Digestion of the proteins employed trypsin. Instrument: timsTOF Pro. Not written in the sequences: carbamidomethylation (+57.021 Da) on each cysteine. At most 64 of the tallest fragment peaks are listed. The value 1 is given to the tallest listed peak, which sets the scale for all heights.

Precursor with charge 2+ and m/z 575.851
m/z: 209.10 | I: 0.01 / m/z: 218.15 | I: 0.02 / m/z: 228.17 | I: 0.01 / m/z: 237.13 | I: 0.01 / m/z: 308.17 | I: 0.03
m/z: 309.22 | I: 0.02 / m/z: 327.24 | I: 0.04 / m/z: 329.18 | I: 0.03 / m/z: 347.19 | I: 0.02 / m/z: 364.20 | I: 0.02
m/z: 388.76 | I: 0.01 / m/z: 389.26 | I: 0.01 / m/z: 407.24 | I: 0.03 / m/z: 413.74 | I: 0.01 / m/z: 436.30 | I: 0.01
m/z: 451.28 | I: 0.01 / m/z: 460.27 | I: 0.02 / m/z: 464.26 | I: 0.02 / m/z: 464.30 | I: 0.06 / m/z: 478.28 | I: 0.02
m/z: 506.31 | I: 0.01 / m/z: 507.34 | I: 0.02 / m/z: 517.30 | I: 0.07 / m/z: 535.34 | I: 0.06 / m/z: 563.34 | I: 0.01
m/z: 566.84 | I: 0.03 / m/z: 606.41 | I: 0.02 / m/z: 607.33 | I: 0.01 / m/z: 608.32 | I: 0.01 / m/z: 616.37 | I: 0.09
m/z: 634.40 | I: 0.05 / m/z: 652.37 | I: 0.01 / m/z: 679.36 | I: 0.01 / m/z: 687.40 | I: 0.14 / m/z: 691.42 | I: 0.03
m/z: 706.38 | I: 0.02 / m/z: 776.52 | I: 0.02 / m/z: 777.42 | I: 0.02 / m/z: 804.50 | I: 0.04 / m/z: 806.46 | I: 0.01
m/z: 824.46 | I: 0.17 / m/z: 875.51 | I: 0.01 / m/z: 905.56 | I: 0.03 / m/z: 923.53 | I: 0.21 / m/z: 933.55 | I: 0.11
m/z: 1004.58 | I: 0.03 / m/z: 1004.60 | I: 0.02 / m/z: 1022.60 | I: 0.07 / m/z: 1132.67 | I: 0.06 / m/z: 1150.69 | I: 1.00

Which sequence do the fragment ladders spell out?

Taking the precursor at m/z 575.851 with its charge of 2+, we get a neutral mass of 1149.687 Da.

The y ladder begins at 19.018 (water plus a proton) and is read from the C-terminus:
y2 218.15: +199.13 = possibly A + K (order not shown)
y3 347.19: +129.04 = E
y4 460.27: +113.08 = L/I
y5 517.30: +57.03 = G
y6 616.37: +99.07 = V
y7 687.40: +71.03 = A
y8 824.46: +137.06 = H
y9 923.53: +99.07 = V
y10 1022.60: +99.07 = V
The whole peptide (MH+) lies 128.09 above the last y ion, matching K

b ions: N-terminus first, starting mass one proton (1.007):
b2 228.17: +227.16 = possibly K + V (order not shown)
b3 327.24: +99.07 = V
b4 464.30: +137.06 = H
b5 535.34: +71.04 = A
b6 634.40: +99.06 = V
b7 691.42: +57.02 = G
b8 804.50: +113.08 = L/I
b9 933.55: +129.05 = E
b10 1004.58: +71.03 = A
MH+ minus water minus the last b ion: 128.10 = K

Spectrum assigned to KVVHAVGIEAK (calc. 1149.687 Da). The mass differences alone cannot distinguish L from I.

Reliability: 99%
What each peak is: 218.15 -> y2, 347.19 -> y3, 460.27 -> y4, 517.30 -> y5, 616.37 -> y6, 687.40 -> y7, 824.46 -> y8, 923.53 -> y9, 1022.60 -> y10, 228.17 -> b2, 327.24 -> b3, 464.30 -> b4, 535.34 -> b5, 634.40 -> b6, 691.42 -> b7, 804.50 -> b8, 933.55 -> b9, 1004.58 -> b10, 329.18 -> y3-H2O, 806.46 -> y8-H2O, 309.22 -> b3-H2O, 436.30 -> a4, 507.34 -> a5, 606.41 -> a6, 776.52 -> a8, 905.56 -> a9, 566.84 -> prec-H2O(2+), 1150.69 -> prec, 209.10 -> int. HA, 407.24 -> int. VVHA